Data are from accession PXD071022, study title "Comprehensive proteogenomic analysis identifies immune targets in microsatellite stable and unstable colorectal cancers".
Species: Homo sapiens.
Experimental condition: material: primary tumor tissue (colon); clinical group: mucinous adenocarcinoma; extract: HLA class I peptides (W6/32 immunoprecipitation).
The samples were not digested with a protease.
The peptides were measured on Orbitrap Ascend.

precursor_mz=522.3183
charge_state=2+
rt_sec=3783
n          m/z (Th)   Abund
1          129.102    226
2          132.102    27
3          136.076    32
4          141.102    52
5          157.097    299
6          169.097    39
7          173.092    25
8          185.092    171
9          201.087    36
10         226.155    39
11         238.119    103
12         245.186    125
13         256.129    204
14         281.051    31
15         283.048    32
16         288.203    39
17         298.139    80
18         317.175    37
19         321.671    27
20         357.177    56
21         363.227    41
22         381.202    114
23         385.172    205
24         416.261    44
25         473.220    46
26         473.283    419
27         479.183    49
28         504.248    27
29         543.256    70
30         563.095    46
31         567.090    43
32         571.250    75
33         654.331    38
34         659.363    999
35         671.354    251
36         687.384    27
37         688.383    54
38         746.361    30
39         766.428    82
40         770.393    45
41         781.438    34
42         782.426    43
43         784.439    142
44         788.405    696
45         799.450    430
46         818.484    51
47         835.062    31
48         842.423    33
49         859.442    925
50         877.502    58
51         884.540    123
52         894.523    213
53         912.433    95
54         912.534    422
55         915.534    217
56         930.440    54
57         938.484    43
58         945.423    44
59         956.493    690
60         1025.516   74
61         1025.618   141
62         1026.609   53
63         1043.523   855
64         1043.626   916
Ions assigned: y1 +L (132.102) | y2 +I (245.186) | y7 (818.484) | y8 +P (915.534) | b2 +KP (226.155) | b6 (671.354) | b7 +K (799.450) | b8 +I (912.534) | y6-H2O (687.384) | b6-NH3 (654.331) | b7-H2O (781.438) | b7-NH3 (782.426) | b8-H2O (894.523) | a8 (884.540) | prec (1043.626)
Best hit: KPLSNMKIL
Reliability: secure, 99%
Molecular formula: C47H86N12O12S; Precursor error: +1.1 ppm; Share of listed intensity explained: 27%; Backbone bonds with an ion: 5 of 8; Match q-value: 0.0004; Organism: Homo sapiens; Residues whose order the peaks leave open: L3-M6
Looks chimeric with: SPAEWGQRL, charge 2, m/z 522.27; its peaks: b2 (185.092) | b3 (256.129) | y2 (288.203) | b4 (385.172) | y3 (416.261) | y4 (473.283) | b5 (571.250) | y5 (659.363) | y6 (788.405) | y7 (859.442) | b8 (912.433) | y8 (956.493)